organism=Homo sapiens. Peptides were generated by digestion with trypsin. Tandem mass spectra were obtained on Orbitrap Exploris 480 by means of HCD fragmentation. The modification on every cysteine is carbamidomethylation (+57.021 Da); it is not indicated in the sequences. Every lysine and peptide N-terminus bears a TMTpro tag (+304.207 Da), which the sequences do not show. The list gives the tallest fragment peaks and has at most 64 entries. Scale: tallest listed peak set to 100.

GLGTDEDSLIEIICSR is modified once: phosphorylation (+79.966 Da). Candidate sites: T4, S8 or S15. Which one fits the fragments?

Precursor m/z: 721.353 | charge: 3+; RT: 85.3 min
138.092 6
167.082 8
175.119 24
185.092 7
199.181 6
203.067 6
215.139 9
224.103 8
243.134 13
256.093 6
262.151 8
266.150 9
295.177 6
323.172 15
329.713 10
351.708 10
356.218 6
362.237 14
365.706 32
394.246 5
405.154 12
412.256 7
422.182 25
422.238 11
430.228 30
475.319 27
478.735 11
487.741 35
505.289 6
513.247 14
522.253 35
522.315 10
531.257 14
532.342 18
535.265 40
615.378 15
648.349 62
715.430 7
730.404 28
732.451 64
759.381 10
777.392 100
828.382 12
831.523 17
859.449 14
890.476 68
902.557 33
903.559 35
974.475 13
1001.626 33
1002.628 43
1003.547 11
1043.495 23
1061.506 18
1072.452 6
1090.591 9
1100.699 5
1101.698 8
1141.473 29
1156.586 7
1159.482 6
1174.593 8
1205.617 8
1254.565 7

The site is T4: GLGT[Phospho]DEDSLIEIICSR. The site that agrees with b(5) at 828.382, y(9) at 1090.591 and y(10) at 1205.617 is T4 and not S8. T4, not S15, is consistent with y(5) at 648.349, y(6) at 777.392 and y(7) at 890.476.

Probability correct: 99%
Annotation:
175.119 y(1)
262.151 y(2)
422.182 y(3)
535.265 y(4)
648.349 y(5)
777.392 y(6)
890.476 y(7)
1090.591 y(9)
1205.617 y(10)
362.237 b(1)
475.319 b(2)
532.342 b(3)
828.382 b(5)
1072.452 b(7)
1159.482 b(8)
405.154 y(3)-NH3
759.381 y(6)-H2O
615.378 b(4)-H3PO4
730.404 b(5)-H3PO4
859.449 b(6)-H3PO4
974.475 b(7)-H3PO4
1061.506 b(8)-H3PO4
1141.473 b(8)-H2O
1174.593 b(9)-H3PO4
1254.565 b(9)-H2O
203.067 int DS
215.139 int IE-CO
243.134 int IE
356.218 int LIE